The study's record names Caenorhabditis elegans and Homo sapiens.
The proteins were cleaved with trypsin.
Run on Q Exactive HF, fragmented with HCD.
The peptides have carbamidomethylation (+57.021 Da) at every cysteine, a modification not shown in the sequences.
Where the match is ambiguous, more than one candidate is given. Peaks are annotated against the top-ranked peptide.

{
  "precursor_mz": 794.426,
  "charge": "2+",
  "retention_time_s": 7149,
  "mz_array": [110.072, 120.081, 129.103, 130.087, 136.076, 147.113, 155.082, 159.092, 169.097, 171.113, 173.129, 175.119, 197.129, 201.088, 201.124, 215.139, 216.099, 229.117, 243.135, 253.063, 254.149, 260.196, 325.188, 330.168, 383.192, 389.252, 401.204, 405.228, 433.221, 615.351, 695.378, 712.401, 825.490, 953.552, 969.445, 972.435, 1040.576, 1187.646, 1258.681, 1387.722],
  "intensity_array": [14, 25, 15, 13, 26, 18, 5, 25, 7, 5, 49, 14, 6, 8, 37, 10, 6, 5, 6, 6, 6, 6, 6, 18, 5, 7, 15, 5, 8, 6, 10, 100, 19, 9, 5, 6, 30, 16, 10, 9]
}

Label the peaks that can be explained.
* 120.081 = immonium F
* 173.129 = a2
* 175.119 = y1
* 197.129 = internal-TL-H2O
* 201.088 = internal-EA
* 201.124 = b2
* 215.139 = internal-TL
* 216.099 = internal-SQ
* 229.117 = internal-VE
* 330.168 = b3
* 383.192 = b4-H2O
* 389.252 = y3
* 401.204 = b4
* 615.351 = y5
* 695.378 = y6-NH3
* 712.401 = y6
* 825.490 = y7
* 953.552 = y8
* 1040.576 = y9
* 1187.646 = y10
* 1258.681 = y11
* 1387.722 = y12

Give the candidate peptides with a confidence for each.
TVEAFSQLPPETLR
Confidence: 0.99

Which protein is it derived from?
Delta(3),Delta(2)-enoyl-CoA isomerase (ech-4, Q09603, Caenorhabditis elegans), residues 324 to 337.